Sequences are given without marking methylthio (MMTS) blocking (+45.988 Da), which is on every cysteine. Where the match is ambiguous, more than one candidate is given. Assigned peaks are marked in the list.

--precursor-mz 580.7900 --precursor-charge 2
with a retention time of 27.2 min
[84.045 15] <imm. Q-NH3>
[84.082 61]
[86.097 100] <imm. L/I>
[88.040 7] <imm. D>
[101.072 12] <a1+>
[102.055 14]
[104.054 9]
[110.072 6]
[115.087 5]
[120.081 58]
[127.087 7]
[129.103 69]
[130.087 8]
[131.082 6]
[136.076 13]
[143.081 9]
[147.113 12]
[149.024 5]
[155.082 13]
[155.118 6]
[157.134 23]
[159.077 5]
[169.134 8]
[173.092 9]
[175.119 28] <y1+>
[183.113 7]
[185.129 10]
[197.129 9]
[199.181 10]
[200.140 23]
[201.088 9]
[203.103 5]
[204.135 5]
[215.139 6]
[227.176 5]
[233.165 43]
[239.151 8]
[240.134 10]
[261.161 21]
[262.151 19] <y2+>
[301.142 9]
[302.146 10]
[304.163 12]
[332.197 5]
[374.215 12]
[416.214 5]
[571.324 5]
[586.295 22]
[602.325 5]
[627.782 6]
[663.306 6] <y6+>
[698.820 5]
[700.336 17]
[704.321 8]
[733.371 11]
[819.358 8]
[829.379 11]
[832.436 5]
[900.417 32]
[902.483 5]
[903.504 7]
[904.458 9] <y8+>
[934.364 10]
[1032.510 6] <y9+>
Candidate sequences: {"QQLQAQSDSR": "favoured"}
Observed mass: 1159.565 Da

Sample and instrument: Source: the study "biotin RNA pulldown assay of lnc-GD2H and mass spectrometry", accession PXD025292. The sample material stems from Mus musculus. Biotinylated lnc-GD2H RNA pulldown from C2C12 protein extract with streptavidin magnetic beads; SDS-PAGE, Coomassie-stained differential band excised, in-gel digestion; LC-MS/MS on Q Exactive; UniProt search. The proteins had been digested by trypsin. The measurements were made on Q Exactive.